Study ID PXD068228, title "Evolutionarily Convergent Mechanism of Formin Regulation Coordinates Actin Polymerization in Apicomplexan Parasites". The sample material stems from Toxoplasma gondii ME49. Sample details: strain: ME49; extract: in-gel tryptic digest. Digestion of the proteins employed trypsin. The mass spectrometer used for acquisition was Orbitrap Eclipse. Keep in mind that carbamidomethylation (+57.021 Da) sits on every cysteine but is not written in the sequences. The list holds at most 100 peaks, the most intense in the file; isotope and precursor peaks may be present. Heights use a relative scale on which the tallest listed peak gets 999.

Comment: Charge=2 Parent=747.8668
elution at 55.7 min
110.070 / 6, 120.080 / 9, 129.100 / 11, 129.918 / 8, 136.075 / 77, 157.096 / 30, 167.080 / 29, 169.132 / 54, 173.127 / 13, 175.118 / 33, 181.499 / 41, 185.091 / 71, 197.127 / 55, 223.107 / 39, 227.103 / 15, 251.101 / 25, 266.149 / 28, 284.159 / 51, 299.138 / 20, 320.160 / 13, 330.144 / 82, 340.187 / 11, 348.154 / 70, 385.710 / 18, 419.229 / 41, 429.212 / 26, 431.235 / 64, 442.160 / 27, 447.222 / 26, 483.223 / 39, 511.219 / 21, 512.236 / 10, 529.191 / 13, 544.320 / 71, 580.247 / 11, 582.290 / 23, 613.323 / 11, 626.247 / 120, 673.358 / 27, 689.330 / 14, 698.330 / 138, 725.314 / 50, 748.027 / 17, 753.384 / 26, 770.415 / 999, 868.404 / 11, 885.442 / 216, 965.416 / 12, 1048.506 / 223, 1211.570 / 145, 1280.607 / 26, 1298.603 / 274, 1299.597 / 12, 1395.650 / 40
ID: VPSYYDPEIGGAAR
Chance of being right: 0.99
Mods: none | Calculated monoisotopic mass: 1493.7151 Da | Error: +2.7 ppm | Intensity explained: 92% | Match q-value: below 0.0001 | Species: Toxoplasma gondii | Neutral mass: 1493.719 Da
Peak annotations: 175.118 y1, 431.235 y5, 544.320 y6, 673.358 y7, 770.415 y8, 385.710 y8++, 885.442 y9, 1048.506 y10, 1211.570 y11, 1298.603 y12, 1395.650 y13, 698.330 y13++, 197.127 b2, 284.159 b3, 447.222 b4, 725.314 b6, 753.384 y8-NH3, 689.330 y13-H2O++, 266.149 b3-H2O, 429.212 b4-H2O, 169.132 a2, 419.229 a4, 157.096 PS-CO internal, 167.080 PS-H2O internal, 185.091 PS internal, 223.107 SY-CO internal, 227.103 PE internal, 251.101 SY internal, 330.144 PSY-H2O internal, 340.187 PEI internal, 348.154 PSY internal, 442.160 YYD internal, 511.219 PSYY internal, 529.191 SYYD internal, 626.247 PSYYD internal, 136.075 imm(Y), 1299.597 y12 isotope